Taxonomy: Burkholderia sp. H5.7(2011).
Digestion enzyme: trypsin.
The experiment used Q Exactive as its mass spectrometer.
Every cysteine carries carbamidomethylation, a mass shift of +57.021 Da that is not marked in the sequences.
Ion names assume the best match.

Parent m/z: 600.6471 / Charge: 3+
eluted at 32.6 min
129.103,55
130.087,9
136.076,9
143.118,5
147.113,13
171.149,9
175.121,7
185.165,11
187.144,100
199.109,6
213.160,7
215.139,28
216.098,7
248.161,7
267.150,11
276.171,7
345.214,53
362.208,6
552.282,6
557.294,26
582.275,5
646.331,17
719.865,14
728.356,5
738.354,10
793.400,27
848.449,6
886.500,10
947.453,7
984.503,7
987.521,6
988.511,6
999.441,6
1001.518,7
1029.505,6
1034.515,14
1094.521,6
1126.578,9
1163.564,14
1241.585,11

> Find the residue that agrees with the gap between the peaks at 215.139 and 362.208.
The residue matching the gap of 147.069 is phenylalanine (F), residue mass 147.068.

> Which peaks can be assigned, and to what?
- y_1, 147.113
- y_2, 248.161
- y_3, 345.214
- y_5, 557.294
- y_7, 848.449
- y_9, 1034.515
- y_10, 1163.564
- y_11++, 646.331
- y_12++, 719.865
- y_13++, 793.400
- b_2, 215.139
- b_3, 362.208
- b_12++, 728.356
- y_1-H2O, 129.103
- y_1-NH3, 130.087
- a_2, 187.144
- PT internal, 199.109
- FK internal, 276.171
- FFKE internal, 552.282
- Y immonium, 136.076

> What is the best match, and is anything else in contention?
TLFFKEGEYKPDPTK
Estimated confidence: 99%

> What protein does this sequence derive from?
Cytochrome c family protein (DM43_5488, A0AA88Z8B7, Burkholderia cepacia), residues 175 to 189; it is shared, with other genes numbering 9.

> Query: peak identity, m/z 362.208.
m/z 362.208 corresponds to b_3, i.e. the first 3 residues (TLF), charge 1+.

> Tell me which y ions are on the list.
y1, y2, y3, y5, y7, y9, y10, y11, y12 and y13.

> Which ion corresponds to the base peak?
What appears at m/z 187.144 is a_2, namely the first 2 residues (TL), charge 1+, minus CO.